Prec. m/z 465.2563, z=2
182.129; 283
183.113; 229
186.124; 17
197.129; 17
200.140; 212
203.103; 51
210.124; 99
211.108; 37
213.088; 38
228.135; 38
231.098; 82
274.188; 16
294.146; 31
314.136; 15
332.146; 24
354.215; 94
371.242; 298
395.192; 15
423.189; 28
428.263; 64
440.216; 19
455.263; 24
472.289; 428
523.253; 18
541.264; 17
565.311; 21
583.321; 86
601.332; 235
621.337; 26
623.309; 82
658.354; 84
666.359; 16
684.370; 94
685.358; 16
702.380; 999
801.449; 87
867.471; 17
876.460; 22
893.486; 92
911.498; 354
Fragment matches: [(274.19, "y2"), (371.24, "y3"), (472.29, "y4"), (601.33, "y5"), (702.38, "y6"), (801.45, "y7"), (228.14, "b2"), (354.22, "y3-NH3"), (455.26, "y4-NH3"), (583.32, "y5-H2O"), (684.37, "y6-H2O"), (685.36, "y6-NH3"), (210.12, "b2-H2O"), (211.11, "b2-NH3"), (440.22, "b4-H2O"), (541.26, "b5-H2O"), (200.14, "a2"), (197.13, "internal PV"), (203.10, "internal TE-CO"), (213.09, "internal TE-H2O"), (231.10, "internal TE"), (314.14, "internal TET-H2O"), (332.15, "internal TET")]
Peptide call: QVTETPVR (0.99)
Modified residues: none | Formula: C39H68N12O14 | Precursor error: +0.3 ppm | Matched intensity: 68% | Cleavages seen: 6 of 7 | Protein: Coatomer subunit beta' (SEC27, P41811) | Residues: 52-59 | Protein's organism: Saccharomyces cerevisiae | Measured neutral mass: 928.498 Da | Termini: one end was not made by the enzyme

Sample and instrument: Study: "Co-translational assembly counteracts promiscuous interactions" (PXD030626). The sample was taken from Saccharomyces cerevisiae. Conditions of this sample: material: affinity pull-down eluate. Enzyme: trypsin. The instrument used was Orbitrap Fusion Lumos. These are deconvoluted peaks, so an ion of higher charge, the precursor included, can appear at its 1+ m/z.